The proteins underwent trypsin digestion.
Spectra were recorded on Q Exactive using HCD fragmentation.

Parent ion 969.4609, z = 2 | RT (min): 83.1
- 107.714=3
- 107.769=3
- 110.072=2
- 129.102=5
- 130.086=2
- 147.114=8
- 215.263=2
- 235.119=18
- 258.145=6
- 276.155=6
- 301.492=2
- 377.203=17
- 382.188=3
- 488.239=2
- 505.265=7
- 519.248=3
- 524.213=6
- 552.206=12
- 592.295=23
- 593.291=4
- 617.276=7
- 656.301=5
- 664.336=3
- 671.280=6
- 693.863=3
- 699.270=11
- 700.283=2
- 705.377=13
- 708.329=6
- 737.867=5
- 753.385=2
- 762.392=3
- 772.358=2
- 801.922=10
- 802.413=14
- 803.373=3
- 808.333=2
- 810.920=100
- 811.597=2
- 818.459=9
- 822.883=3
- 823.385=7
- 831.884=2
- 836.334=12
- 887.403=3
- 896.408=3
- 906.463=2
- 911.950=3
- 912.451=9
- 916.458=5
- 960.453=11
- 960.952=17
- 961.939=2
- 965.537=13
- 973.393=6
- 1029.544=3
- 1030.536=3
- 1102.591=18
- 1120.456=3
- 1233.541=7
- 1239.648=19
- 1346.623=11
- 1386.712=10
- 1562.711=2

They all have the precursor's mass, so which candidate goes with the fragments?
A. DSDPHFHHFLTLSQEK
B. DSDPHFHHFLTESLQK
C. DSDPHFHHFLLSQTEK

Selected: C, DSDPHFHHFLLSQTEK. b and y ions with a match: 21 for A, 19 for B and 25 for C.

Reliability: 0.99
Matched peaks:
m/z 110.07: imm. H
m/z 129.10: y1-H2O
m/z 130.09: y1-NH3
m/z 147.11: y1
m/z 235.12: int(PH)
m/z 258.15: y2-H2O
m/z 276.16: y2
m/z 377.20: y3
m/z 382.19: int(PHF)
m/z 488.24: y4-NH3
m/z 505.27: y4
m/z 519.25: int(PHFH)
m/z 524.21: a5
m/z 552.21: b5
m/z 592.30: y5
m/z 617.28: b10^2+
m/z 656.30: int(PHFHH)
m/z 671.28: a6
m/z 693.86: y11^2+
m/z 699.27: b6
m/z 705.38: y6
m/z 708.33: b12-H2O^2+
m/z 753.39: y12-H2O^2+
m/z 762.39: y12^2+
m/z 772.36: b13-H2O^2+
m/z 801.92: y13-H2O^2+
m/z 802.41: y13-NH3^2+
m/z 803.37: int(PHFHHF)
m/z 808.33: a7
m/z 810.92: y13^2+
m/z 818.46: y7
m/z 822.88: b14-H2O^2+
m/z 823.39: b14-NH3^2+
m/z 831.88: b14^2+
m/z 836.33: b7
m/z 887.40: b15-H2O^2+
m/z 896.41: b15^2+
m/z 911.95: y15^2+
m/z 960.45: parent-H2O^2+
m/z 960.95: parent-NH3^2+
m/z 965.54: y8
m/z 973.39: b8
m/z 1102.59: y9
m/z 1120.46: b9
m/z 1233.54: b10
m/z 1239.65: y10
m/z 1346.62: b11
m/z 1386.71: y11